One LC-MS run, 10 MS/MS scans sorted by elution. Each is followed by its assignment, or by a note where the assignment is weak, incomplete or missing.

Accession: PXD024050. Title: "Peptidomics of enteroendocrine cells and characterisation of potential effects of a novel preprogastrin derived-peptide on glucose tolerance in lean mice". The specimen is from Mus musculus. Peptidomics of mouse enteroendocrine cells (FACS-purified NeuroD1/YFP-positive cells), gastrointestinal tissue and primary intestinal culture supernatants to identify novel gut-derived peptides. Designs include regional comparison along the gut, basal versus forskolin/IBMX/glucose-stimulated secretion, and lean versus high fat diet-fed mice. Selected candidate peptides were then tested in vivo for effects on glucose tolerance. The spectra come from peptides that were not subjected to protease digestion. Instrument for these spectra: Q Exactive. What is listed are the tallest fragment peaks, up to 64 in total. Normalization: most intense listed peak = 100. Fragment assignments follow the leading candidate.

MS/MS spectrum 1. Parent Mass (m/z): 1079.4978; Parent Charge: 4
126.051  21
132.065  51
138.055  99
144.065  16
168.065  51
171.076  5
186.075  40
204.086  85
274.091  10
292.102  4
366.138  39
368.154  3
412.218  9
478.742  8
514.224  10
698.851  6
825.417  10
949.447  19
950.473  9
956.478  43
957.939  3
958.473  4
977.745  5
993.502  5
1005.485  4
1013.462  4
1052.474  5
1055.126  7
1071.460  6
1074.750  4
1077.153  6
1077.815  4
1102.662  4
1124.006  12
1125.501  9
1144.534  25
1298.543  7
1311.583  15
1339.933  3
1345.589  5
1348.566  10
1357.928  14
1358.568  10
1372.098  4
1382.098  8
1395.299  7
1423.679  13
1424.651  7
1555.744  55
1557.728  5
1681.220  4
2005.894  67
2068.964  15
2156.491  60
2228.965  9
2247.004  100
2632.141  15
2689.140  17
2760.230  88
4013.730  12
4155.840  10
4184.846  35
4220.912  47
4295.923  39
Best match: unassigned

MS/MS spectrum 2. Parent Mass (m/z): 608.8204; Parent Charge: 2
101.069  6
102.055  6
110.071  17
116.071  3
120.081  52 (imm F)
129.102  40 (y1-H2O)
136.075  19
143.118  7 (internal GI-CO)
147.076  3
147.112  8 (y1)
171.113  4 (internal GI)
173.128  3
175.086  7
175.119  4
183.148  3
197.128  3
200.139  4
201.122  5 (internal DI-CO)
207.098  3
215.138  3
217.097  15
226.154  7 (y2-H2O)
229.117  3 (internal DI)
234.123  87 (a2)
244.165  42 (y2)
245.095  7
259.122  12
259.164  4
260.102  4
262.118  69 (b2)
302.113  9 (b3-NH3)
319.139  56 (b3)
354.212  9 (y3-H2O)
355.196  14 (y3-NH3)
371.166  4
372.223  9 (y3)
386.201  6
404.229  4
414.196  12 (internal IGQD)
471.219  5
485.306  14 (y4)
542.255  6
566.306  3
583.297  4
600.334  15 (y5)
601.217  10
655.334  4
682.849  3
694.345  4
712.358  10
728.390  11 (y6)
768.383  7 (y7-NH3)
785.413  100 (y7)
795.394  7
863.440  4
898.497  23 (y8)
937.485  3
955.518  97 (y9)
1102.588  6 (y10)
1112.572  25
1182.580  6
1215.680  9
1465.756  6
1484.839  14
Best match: NFGIGQDIQPK (confidence 0.99)
From protein: Large ribosomal subunit protein eL8 (Rpl7a, P12970)
Species: Mus musculus

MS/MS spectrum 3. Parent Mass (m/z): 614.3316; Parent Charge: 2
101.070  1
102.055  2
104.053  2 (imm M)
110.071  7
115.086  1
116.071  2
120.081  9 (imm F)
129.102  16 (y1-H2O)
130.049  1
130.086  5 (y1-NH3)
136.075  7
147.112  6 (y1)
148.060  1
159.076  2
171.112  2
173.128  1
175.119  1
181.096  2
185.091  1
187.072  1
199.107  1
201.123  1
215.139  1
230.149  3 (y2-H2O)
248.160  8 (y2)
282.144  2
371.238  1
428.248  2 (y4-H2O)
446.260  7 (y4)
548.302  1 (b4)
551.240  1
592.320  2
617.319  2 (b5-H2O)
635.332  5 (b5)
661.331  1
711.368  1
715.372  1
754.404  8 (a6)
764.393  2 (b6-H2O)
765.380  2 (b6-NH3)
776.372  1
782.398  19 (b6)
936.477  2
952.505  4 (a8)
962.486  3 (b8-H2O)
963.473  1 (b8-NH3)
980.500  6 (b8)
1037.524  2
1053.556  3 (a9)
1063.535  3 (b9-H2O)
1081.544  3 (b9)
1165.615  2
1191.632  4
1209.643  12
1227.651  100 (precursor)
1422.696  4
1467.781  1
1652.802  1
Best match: RMFLSFPTTK (confidence 0.95)
From protein: Hemoglobin subunit alpha (HBA, P01966)
Species: Bos taurus

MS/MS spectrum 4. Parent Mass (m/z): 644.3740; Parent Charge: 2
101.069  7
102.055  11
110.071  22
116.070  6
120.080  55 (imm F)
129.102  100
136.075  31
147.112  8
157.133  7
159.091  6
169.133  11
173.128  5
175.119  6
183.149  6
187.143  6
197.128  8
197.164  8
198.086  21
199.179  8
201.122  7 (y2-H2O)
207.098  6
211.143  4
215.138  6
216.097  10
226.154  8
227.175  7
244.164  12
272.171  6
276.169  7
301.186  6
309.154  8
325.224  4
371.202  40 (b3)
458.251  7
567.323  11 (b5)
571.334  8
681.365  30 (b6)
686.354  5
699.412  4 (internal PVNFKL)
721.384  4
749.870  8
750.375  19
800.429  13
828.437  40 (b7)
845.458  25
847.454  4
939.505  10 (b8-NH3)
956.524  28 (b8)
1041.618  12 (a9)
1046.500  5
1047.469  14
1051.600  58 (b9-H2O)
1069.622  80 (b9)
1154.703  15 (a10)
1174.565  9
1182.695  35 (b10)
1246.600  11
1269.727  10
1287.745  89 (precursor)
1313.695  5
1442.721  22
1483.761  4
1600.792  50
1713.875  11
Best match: RVDPVNFKLLS (confidence 0.95)

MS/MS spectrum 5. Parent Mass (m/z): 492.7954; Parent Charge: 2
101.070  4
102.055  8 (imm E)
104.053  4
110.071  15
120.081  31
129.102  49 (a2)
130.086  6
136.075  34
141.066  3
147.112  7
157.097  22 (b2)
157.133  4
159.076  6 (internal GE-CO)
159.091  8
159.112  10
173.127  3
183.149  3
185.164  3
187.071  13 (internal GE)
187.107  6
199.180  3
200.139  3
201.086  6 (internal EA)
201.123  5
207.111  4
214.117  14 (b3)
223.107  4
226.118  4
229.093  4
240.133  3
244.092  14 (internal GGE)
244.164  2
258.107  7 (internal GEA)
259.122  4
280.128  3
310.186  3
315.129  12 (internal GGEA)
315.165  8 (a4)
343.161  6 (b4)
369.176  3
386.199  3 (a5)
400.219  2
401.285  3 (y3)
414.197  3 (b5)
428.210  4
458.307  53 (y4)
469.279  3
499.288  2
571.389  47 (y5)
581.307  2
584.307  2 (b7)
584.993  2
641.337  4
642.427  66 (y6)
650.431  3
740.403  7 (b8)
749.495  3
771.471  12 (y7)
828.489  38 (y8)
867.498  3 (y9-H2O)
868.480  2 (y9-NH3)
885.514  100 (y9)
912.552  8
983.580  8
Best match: VGGEALGRLL (confidence 0.99)

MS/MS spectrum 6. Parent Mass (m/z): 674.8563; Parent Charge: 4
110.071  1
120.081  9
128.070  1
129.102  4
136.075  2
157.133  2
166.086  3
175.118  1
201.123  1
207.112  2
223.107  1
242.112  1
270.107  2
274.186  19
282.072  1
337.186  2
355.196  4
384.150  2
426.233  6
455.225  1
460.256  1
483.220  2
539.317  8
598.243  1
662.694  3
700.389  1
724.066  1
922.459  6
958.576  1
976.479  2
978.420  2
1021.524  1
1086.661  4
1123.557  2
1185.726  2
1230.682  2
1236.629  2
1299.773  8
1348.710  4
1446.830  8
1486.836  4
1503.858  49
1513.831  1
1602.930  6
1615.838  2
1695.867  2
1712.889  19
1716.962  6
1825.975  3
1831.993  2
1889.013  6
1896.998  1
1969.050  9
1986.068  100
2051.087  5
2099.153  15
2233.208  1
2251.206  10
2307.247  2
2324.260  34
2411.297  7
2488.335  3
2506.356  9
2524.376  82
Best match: not identified

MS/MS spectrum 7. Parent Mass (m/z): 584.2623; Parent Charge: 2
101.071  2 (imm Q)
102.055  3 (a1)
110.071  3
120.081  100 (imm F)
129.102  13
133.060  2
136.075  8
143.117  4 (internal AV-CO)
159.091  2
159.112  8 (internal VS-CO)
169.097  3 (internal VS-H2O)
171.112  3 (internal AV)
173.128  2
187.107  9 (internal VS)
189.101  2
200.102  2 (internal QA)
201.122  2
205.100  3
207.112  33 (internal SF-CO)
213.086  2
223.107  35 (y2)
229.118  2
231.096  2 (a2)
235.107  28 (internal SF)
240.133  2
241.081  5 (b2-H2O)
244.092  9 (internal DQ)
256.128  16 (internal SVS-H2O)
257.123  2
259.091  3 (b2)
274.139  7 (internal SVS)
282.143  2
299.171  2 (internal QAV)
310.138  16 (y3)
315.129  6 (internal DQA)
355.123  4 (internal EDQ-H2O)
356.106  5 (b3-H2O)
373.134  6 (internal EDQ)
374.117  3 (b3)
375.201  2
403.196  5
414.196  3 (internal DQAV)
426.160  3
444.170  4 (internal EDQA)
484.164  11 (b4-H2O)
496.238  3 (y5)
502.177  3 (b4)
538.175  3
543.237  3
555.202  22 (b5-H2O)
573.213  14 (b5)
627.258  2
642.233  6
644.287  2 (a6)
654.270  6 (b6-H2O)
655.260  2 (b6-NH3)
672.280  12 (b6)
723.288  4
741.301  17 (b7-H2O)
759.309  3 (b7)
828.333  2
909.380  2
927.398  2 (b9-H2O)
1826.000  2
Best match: EEDQAVSVSFG (confidence 0.99)

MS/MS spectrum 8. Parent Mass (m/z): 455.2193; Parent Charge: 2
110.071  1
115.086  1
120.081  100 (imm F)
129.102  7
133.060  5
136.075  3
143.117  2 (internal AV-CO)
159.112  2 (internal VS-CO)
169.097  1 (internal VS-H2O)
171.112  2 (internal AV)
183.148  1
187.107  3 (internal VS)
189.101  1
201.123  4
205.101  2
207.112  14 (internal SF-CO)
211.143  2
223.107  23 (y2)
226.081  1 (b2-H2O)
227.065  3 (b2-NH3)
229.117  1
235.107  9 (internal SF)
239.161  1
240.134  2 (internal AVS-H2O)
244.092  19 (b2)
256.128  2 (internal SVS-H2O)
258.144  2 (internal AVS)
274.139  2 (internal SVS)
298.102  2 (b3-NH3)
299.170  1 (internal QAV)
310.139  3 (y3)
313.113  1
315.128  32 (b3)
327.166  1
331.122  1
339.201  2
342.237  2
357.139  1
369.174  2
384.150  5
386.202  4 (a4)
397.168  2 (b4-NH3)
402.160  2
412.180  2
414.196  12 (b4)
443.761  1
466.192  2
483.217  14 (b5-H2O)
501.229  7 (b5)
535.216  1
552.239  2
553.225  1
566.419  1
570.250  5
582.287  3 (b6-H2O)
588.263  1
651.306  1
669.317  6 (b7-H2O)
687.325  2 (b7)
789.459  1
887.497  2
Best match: DQAVSVSFG (confidence 0.95)

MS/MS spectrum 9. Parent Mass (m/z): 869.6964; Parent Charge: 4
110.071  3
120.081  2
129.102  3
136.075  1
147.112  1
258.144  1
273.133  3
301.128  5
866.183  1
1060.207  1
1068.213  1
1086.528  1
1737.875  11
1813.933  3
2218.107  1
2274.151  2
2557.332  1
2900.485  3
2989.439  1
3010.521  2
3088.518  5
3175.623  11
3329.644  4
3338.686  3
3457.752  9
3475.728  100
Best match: no reliable match

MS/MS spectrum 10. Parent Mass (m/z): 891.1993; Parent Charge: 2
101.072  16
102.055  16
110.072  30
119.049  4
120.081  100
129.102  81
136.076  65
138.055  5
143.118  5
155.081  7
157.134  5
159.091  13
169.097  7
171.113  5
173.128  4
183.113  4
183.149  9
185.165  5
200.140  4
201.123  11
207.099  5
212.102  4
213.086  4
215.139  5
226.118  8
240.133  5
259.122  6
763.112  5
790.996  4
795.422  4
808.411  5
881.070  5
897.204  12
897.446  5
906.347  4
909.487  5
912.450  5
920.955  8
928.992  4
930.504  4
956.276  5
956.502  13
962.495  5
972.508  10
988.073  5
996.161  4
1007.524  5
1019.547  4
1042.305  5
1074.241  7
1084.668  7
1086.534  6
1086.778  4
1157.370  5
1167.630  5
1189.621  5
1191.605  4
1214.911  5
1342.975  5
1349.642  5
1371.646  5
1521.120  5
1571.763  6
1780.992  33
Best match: unidentified